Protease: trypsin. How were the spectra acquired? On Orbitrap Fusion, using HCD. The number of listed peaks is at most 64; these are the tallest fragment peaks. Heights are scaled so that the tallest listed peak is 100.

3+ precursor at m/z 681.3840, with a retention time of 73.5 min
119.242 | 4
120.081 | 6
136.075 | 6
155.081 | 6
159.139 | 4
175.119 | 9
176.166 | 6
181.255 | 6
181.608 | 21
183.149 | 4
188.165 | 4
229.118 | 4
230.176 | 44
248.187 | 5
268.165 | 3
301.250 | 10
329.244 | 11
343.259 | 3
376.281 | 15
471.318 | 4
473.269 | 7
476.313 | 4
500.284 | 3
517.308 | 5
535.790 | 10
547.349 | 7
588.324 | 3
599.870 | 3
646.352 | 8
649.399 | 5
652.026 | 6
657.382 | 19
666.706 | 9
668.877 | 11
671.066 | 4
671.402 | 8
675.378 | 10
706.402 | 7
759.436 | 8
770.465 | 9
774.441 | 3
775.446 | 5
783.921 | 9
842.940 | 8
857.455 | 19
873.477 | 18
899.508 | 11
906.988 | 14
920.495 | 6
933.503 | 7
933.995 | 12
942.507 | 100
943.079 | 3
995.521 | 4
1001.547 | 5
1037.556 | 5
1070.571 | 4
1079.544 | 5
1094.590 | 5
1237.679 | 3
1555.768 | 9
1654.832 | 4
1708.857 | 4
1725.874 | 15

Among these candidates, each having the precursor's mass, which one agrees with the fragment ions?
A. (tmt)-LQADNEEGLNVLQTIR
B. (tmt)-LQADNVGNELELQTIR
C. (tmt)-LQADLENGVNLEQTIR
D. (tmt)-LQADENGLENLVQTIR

The peptide is (tmt)-LQADLENGVNLEQTIR (C).

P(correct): 99%
Explained peaks: y(1) = 175.119, b(1) = 343.259, b(2) = 471.318, y(4)-NH3 = 500.284, y(4) = 517.308, y(5) = 646.352, b(4) = 657.382, prec-H2O+++ = 675.378, y(6) = 759.436, b(5) = 770.465, y(7) = 873.477, b(6) = 899.508, b(7)-H2O = 995.521, b(8) = 1070.571